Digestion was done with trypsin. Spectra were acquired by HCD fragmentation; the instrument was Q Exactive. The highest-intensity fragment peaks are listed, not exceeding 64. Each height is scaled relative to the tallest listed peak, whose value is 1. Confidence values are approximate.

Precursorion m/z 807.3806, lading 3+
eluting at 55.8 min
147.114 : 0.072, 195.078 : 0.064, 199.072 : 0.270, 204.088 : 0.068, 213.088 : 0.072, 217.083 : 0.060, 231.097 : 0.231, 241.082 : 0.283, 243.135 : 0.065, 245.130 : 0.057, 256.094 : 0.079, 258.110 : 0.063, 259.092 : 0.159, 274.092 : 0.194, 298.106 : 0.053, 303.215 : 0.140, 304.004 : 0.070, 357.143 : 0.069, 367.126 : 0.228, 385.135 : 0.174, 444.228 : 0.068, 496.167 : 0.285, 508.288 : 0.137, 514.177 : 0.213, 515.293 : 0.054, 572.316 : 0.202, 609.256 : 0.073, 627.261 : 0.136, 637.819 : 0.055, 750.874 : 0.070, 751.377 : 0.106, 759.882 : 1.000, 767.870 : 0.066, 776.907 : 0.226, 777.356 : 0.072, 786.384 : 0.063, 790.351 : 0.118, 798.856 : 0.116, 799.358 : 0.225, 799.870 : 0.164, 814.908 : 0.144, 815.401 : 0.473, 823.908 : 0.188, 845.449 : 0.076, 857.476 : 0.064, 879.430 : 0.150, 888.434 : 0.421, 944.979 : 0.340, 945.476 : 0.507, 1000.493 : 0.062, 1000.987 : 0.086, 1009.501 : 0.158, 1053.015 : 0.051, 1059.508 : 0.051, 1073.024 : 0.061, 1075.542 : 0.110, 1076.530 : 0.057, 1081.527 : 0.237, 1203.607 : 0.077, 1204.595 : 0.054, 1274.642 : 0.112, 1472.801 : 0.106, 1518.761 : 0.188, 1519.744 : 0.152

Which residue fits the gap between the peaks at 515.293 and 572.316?
The separation is 57.023, consistent with glycine (G) at residue mass 57.021.

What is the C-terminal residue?
The residue is lysine (K).

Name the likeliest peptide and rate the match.
EEGSELEQPFAQETSSVGPDRK (0.99)

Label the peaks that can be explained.
759.882	y14²⁺
945.476	y17²⁺ M+1
815.401	y15-NH3²⁺
888.434	y16²⁺
944.979	y17²⁺
241.082	b2-H2O
199.072	internal SE-H2O
1081.527	y20²⁺
231.097	a2
514.177	b5-H2O
572.316	y5
823.908	y15²⁺
1518.761	y14
385.135	b4-H2O
259.092	b2
1009.501	y18²⁺
879.430	y16-H2O²⁺
814.908	y15-H2O²⁺
303.215	y2
627.261	b6-H2O
1274.642	y12
1075.542	y10
751.377	y14-NH3²⁺
1000.987	y18-NH3²⁺
1203.607	y11
845.449	y8
147.114	y1
213.088	internal PD
750.874	y14-H2O²⁺
444.228	internal QPFA
243.135	internal EL
258.110	internal EQ
1000.493	y18-H2O²⁺
1073.024	y20-NH3²⁺
217.083	internal SE
245.130	internal PF
637.819	y12²⁺
515.293	y4
298.106	b3-H2O
1053.015	y19²⁺

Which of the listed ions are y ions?
y1, y2, y4, y5, y8, y10, y11, y12, y14, y15, y16, y17, y18, y19 and y20.

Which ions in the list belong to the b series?
b2.

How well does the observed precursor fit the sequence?
Theoretical m/z = 807.3786, thus error = +2.5 ppm.